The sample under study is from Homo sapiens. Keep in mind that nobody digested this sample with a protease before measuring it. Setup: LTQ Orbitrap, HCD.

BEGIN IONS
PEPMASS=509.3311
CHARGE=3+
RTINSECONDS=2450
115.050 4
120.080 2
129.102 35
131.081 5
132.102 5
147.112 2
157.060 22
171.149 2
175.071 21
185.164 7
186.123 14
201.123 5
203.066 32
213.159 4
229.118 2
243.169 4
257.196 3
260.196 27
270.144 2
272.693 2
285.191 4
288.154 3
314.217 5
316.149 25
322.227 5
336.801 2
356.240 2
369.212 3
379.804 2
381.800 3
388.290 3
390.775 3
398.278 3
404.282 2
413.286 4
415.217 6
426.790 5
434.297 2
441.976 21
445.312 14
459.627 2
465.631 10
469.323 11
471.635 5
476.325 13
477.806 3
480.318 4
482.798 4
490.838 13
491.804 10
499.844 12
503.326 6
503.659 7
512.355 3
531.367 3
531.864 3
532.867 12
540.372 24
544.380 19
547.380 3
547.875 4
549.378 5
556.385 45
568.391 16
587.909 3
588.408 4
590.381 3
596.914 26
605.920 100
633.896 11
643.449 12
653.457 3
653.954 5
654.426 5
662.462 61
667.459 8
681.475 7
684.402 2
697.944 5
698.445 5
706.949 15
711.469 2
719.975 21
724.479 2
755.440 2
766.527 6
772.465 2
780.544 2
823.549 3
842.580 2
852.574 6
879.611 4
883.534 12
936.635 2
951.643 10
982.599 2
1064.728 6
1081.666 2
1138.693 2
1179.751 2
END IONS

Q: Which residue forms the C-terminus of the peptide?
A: Leucine or isoleucine, symbol L/I.

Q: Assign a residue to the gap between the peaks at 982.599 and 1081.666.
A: The residue matching the gap of 99.067 is valine (V), residue mass 99.068.

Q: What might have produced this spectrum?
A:
1. SDIVIRAKVVGKKL (0.99)

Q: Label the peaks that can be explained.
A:
m/z 605.920: y11²⁺
m/z 662.462: y12²⁺
m/z 556.385: y10²⁺
m/z 203.066: b2
m/z 260.196: y2
m/z 316.149: b3
m/z 719.975: y13²⁺
m/z 175.071: a2
m/z 441.976: y12³⁺
m/z 544.380: y5
m/z 445.312: y4
m/z 186.123: int(GK)
m/z 499.844: y9²⁺
m/z 883.534: b8
m/z 643.449: y6
m/z 469.323: int(IRAK)
m/z 633.896: b12²⁺
m/z 491.804: b9²⁺
m/z 185.164: int(IV-CO)
m/z 503.659: prec-NH3³⁺
m/z 415.217: b4
m/z 503.326: prec-H2O³⁺
m/z 698.445: b13²⁺+i
m/z 697.944: b13²⁺
m/z 653.954: y12-NH3²⁺
m/z 132.102: y1
m/z 201.123: int(DI-CO)
m/z 322.227: y6²⁺
m/z 314.217: int(GKK)
m/z 482.798: b9-H2O²⁺
m/z 285.191: int(VGK)
m/z 243.169: y2-NH3
m/z 480.318: y13³⁺
m/z 413.286: int(VGKK)
m/z 547.875: y10-NH3²⁺
m/z 213.159: int(IV)
m/z 288.154: a3
m/z 257.196: int(KK)
m/z 388.290: y3
m/z 404.282: y11³⁺
m/z 982.599: b9
m/z 272.693: y5²⁺
m/z 684.402: b6
m/z 755.440: b7
m/z 356.240: int(RAK)
m/z 711.469: y13-NH3²⁺
m/z 1081.666: b10
m/z 842.580: y8
m/z 1138.693: b11
m/z 229.118: int(DI)